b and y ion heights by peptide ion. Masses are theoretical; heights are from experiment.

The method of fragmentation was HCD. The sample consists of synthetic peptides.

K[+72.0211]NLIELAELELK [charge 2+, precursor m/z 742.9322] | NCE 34
315.166 | 100.00 b2
428.250 | 54.59 b3
147.113 | 42.02 y1
260.197 | 18.49 y2
389.239 | 13.13 y3

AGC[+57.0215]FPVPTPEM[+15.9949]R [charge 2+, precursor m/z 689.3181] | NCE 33
942.471 | 100.00 y8
746.350 | 97.46 y6
548.250 | 20.35 y4
373.679 | 18.23 y6^2
175.119 | 13.94 y1
845.419 | 11.02 y7
129.066 | 7.64 b2
1089.540 | 6.43 y9
322.154 | 6.24 y2
545.273 | 3.96 y9^2
649.297 | 3.52 y5
451.197 | 2.23 y3
423.213 | 1.48 y7^2

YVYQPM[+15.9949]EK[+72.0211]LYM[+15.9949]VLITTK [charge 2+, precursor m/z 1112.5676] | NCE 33
263.139 | 100.00 b2
349.208 | 47.92 y3
147.113 | 25.81 y1
462.292 | 24.41 y4
248.160 | 18.63 y2
426.202 | 17.38 b3
984.543 | 11.35 y8
1097.627 | 8.78 y9
575.376 | 8.06 y5
821.480 | 7.92 y7
674.445 | 7.67 y6
787.414 | 5.64 y12^2
554.261 | 5.30 b4

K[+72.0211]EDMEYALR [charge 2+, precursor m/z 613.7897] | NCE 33
897.413 | 100.00 y7
1026.456 | 51.66 y8
782.387 | 32.81 y6
445.193 | 23.82 b3
522.303 | 23.51 y4
651.346 | 20.67 y5
330.166 | 14.32 b2
175.119 | 14.04 y1
359.240 | 10.02 y3
288.203 | 5.01 y2
576.233 | 1.29 b4
705.276 | 1.18 b5
868.339 | 0.42 b6
939.376 | 0.37 b7